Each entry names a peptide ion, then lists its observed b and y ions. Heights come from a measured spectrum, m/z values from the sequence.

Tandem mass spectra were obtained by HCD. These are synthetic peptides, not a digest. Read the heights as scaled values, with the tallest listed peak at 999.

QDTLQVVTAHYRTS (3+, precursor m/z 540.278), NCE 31
106.0499: 25 = y1, 244.0928: 111 = b2, 332.1641: 333 = y5++, 345.1405: 74 = b3, 363.1987: 99 = y3, 367.6826: 160 = y6++,
418.2065: 481 = y7++, 458.2245: 86 = b4, 467.7407: 604 = y8++, 517.2749: 715 = y9++, 526.2620: 395 = y4, 581.3042: 518 = y10++,
586.2831: 49 = b5, 637.8462: 197 = y11++, 663.3209: 518 = y5, 688.3701: 160 = y12++, 734.3580: 444 = y6, 745.8835: 74 = y13++,
835.4057: 999 = y7, 934.4741: 555 = y8, 1033.5425: 234 = y9, 1161.6011: 49 = y10

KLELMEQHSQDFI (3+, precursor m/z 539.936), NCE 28
132.1019: 260 = y1, 242.1863: 20 = b2, 279.1703: 40 = y2, 371.2289: 30 = b3, 484.3130: 60 = b4, 505.2604: 20 = b8++,
548.7764: 40 = b9++, 612.8057: 60 = b10++, 615.3535: 30 = b5, 670.3192: 999 = b11++, 743.8534: 210 = b12++, 1009.5135: 10 = b8

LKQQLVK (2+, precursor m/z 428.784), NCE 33
147.1128: 999 = y1, 242.1863: 230 = b2, 244.1656: 130 = y4++, 246.1812: 190 = y2, 359.2653: 150 = y3, 372.2423: 400 = y6++,
487.3239: 120 = y4, 498.3035: 160 = b4, 611.3875: 90 = b5, 615.3824: 679 = y5, 743.4774: 420 = y6

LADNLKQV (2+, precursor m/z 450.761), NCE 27
118.0863: 220 = y1, 185.1284: 879 = b2, 246.1448: 190 = y2, 300.1554: 150 = b3, 374.2398: 410 = y3, 392.2216: 50 = b7++,
394.2191: 40 = y7++, 414.1983: 290 = b4, 487.3239: 130 = y4, 527.2824: 200 = b5, 601.3668: 200 = y5, 655.3774: 130 = b6,
716.3937: 999 = y6, 783.4359: 260 = b7, 787.4308: 759 = y7

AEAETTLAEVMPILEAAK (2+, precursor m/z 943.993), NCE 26
147.1128: 30 = y1, 201.0870: 140 = b2, 218.1499: 40 = y2, 272.1241: 80 = b3, 289.1870: 90 = y3, 401.1667: 100 = b4,
418.2296: 70 = y4, 502.2144: 90 = b5, 531.3137: 80 = y5, 603.2620: 150 = b6, 716.3461: 260 = b7, 741.4505: 519 = y7,
787.3832: 160 = b8, 872.4910: 639 = y8, 916.4258: 160 = b9, 971.5594: 500 = y9, 1015.4942: 140 = b10, 1100.6021: 689 = y10,
1146.5347: 50 = b11, 1171.6392: 999 = y11, 1284.7231: 300 = y12, 1385.7709: 180 = y13, 1486.8186: 100 = y14

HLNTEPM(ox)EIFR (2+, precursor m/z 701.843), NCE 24
175.1190: 40 = y1, 251.1503: 999 = b2, 322.1874: 30 = y2, 365.1932: 100 = b3, 404.7047: 20 = y6++, 435.2714: 50 = y3,
466.2408: 60 = b4, 564.3140: 10 = y4, 576.7713: 10 = y9++, 595.2834: 280 = b5, 633.3134: 100 = y10++, 808.4022: 370 = y6,
937.4448: 100 = y7, 968.4142: 30 = b8, 1038.4924: 180 = y8, 1081.4983: 20 = b9, 1152.5354: 999 = y9, 1228.5667: 30 = b10,
1265.6195: 190 = y10

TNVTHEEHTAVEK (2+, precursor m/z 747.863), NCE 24
147.1128: 260 = y1, 216.0979: 789 = b2, 276.1554: 669 = y2, 315.1663: 220 = b3, 375.2238: 360 = y3, 416.2140: 250 = b4,
446.2609: 200 = y4, 547.3086: 240 = y5, 553.2729: 250 = b5, 560.7545: 360 = b10++, 590.7833: 759 = y10++, 610.2888: 290 = b11++,
640.3175: 629 = y11++, 674.8101: 999 = b12++, 682.3155: 220 = b6, 684.3675: 240 = y6, 811.3581: 240 = b7, 813.4101: 490 = y7,
942.4527: 320 = y8, 948.4170: 220 = b8, 1049.4647: 250 = b9, 1079.5116: 679 = y9, 1120.5018: 230 = b10, 1180.5593: 599 = y10,
1219.5702: 889 = b11, 1348.6128: 230 = b12